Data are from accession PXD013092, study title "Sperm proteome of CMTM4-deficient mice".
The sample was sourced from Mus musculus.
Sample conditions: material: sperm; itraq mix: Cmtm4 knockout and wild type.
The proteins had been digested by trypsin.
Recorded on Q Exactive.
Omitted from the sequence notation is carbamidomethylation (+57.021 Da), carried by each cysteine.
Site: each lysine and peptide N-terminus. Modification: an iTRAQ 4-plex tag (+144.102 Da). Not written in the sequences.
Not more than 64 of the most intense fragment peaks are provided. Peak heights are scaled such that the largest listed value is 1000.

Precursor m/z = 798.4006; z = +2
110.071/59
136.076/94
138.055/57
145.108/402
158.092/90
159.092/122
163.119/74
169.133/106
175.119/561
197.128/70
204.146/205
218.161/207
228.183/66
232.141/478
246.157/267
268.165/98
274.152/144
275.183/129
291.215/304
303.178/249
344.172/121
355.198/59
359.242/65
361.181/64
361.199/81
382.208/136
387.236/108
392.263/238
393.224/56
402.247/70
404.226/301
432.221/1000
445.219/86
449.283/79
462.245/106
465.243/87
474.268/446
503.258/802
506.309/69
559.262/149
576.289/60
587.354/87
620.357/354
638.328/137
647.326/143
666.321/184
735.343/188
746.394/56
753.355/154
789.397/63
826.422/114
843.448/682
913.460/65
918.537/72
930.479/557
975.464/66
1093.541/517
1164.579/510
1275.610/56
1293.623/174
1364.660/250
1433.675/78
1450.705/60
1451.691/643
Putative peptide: SAEAYSPVANTWR
Reliability: 0.99
Chemical formula: C68[13C]3H106N19[15N]O22
Explained intensity: 71%
Bonds covered: 12 of 12
From protein: Kelch-like protein 10 (Klhl10, Q9D5V2)
Neutral mass: 1594.787 Da
Matched peaks:
175.119: y1
361.199: y2
462.245: y3
576.289: y4
647.326: y5
746.394: y6
843.448: y7
930.479: y8
1093.541: y9
1164.579: y10
1293.623: y11
1364.660: y12
232.141: b1
303.178: b2
432.221: b3
503.258: b4
666.321: b5
753.355: b6
158.092: y1-NH3
344.172: y2-NH3
445.219: y3-NH3
559.262: y4-NH3
826.422: y7-NH3
913.460: y8-NH3
1275.610: y11-H2O
735.343: b6-H2O
204.146: a1
275.183: a2
404.226: a3
638.328: a5
789.397: parent-H2O++
169.133: int(PV-CO)
197.128: int(PV)
268.165: int(PVA)
355.198: int(SPVA)
382.208: int(PVAN)
136.076: immonium Y
159.092: immonium W
145.108: whole tag